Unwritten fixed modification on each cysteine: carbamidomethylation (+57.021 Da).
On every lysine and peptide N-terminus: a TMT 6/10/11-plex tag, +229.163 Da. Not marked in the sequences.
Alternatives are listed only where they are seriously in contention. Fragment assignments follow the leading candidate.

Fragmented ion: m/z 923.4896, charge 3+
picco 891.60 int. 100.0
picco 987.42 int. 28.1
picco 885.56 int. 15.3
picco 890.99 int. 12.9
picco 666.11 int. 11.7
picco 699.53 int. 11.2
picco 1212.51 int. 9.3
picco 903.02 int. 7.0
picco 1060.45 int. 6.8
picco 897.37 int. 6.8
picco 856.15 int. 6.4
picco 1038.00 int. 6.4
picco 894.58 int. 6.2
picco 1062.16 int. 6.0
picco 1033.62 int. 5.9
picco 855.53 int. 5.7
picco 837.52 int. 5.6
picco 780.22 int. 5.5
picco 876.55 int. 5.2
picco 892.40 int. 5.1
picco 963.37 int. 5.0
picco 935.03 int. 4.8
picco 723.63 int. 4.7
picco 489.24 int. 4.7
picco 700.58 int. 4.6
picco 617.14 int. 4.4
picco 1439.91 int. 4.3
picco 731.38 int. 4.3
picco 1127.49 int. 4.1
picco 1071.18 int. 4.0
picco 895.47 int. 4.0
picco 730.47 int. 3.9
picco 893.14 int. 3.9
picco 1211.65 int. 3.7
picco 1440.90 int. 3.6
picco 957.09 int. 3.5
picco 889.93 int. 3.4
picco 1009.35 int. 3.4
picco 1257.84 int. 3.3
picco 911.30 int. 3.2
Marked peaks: 987.42: y17^2; 890.99: parent-H3PO4^3; 699.53: y6; 1060.45: y9; 963.37: y8; 489.24: y4; 700.58: y6 13C; 1439.91: b13; 1071.18: y20-H3PO4^2; 730.47: y13-H3PO4^2; 1211.65: b11; 1440.90: b13 13C
Rank 1: GSVGPAPSLSELDLRPPS[+79.9663]PINLSR
Confidence in the match: highly likely, 90%
Molecular formula: C115[13C]4H200N32[15N]O40P
Calculated monoisotopic mass: 2767.4472 Da
Share of listed intensity explained: 27%
From protein: Proline-rich transmembrane protein 3 (Prrt3, Q6PE13)
Protein positions: 782-805
Species: Mus musculus
Measured neutral mass: 2767.447 Da

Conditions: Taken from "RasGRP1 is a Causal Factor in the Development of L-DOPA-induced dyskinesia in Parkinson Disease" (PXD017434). The sample is from Mus musculus. Experimental condition: material: striatum; treatment: L-DOPA; extract: phosphopeptide enrichment (Fe-NTA). Proteolysis was carried out with trypsin. Which instrument and fragmentation? Orbitrap Fusion and CID. Fragments were measured at unit resolution, so match them within 0.5 m/z.